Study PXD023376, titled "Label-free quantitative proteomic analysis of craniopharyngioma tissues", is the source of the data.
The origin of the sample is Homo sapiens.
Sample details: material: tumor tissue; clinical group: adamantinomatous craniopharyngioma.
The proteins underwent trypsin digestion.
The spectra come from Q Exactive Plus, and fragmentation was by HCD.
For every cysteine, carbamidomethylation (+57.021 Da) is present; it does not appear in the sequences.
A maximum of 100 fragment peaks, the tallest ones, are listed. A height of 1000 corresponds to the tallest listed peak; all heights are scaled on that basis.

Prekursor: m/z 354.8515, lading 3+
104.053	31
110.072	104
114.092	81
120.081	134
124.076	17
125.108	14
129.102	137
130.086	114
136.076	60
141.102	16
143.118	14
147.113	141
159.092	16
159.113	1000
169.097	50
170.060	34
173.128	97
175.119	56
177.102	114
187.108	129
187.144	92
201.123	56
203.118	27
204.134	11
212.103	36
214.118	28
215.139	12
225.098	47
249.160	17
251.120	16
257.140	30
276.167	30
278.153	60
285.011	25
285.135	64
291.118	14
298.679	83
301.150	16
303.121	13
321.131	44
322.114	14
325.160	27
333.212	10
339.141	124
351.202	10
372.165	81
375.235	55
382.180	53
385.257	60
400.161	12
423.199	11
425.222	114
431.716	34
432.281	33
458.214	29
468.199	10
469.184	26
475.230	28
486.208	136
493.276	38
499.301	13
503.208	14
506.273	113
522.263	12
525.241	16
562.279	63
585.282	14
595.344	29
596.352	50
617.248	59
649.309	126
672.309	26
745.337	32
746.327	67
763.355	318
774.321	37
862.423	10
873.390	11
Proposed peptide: LSVNSHFMK, 0.99
Calculated mass: 1061.5328 Da; Intensity explained: 43%; Protein match: Acyl carrier protein, mitochondrial (NDUFAB1, O14561); Location: 98-106; Precursor neutral mass: 1061.533 Da
What each peak is:
763.355  y6
147.113  y1
129.102  y1-H2O
486.208  int. NSHF
120.081  imm F
649.309  y5
339.141  int. NSH
425.222  y3
130.086  y1-NH3
110.072  imm H
173.128  a2
372.165  int. SHF
746.327  y6-NH3
562.279  y4
278.153  y2
201.123  b2
382.180  y6²⁺
321.131  int. NSH-H2O
431.716  y7²⁺
745.337  y6-H2O
104.053  imm M
475.230  y8²⁺
325.160  y5²⁺
301.150  int. SVN
503.208  int. SHFM
423.199  y7-NH3²⁺
862.423  y7